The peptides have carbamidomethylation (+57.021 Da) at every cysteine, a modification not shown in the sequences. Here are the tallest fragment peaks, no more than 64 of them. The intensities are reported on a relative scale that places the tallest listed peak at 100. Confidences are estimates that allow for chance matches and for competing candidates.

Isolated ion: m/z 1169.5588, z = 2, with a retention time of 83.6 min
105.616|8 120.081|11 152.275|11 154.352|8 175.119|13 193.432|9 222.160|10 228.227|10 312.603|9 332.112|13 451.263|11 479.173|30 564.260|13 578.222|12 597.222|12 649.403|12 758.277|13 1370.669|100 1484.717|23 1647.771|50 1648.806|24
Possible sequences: {"FTDDIVYNPCSDYVVVIYR": "probable"}
Mods: only the fixed ones
Monoisotopic mass: 2337.0987 Da
Mass error: +1.8 ppm
Share of listed intensity explained: 62%
Cleavages seen: 7 of 18
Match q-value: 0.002
From protein: Choline/carnitine acyltransferase domain-containing protein (Dmel\CG5265, Q9VEM4)
Residues: 198-216
Protein's organism: Drosophila melanogaster
Fragment assignments:
- y11, 1370.669
- y13, 1647.771
- b4, 479.173
- y12, 1484.717
- y1, 175.119
- y5, 649.403
- y3, 451.263
- imm(F), 120.081

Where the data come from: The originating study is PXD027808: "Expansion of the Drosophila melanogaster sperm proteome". Source organism: Drosophila melanogaster. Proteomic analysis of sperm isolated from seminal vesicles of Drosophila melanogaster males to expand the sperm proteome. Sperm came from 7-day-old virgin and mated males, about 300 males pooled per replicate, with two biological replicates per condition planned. Sample details: strain: w1118; material: sperm from seminal vesicles; time: 7 days old; medium: cornmeal medium. The proteins were cleaved with trypsin. Instrument of acquisition: Q Exactive.